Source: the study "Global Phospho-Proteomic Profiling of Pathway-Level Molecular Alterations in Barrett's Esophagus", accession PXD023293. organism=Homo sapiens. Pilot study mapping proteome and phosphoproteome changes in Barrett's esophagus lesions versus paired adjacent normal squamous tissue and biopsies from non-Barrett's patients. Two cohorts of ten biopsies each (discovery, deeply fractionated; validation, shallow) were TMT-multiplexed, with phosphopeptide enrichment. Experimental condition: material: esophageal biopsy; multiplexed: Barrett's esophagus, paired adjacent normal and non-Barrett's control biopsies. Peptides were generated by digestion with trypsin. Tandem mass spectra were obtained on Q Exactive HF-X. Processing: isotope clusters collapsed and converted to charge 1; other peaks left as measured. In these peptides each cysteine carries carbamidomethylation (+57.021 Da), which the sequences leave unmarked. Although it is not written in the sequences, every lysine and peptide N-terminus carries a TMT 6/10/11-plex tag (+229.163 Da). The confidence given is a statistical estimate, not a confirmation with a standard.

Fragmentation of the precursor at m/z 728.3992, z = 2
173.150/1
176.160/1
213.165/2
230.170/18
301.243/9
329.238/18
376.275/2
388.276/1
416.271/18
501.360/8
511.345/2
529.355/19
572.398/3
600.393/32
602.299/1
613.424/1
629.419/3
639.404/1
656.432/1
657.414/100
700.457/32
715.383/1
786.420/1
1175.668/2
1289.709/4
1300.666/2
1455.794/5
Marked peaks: y1 +K 376.275 | b3 +NEE 602.299 | b4 +L 715.383 | b5 +A 786.420 | p 1455.794 | intact tag 230.170
First choice: NEELAYMK (0.80)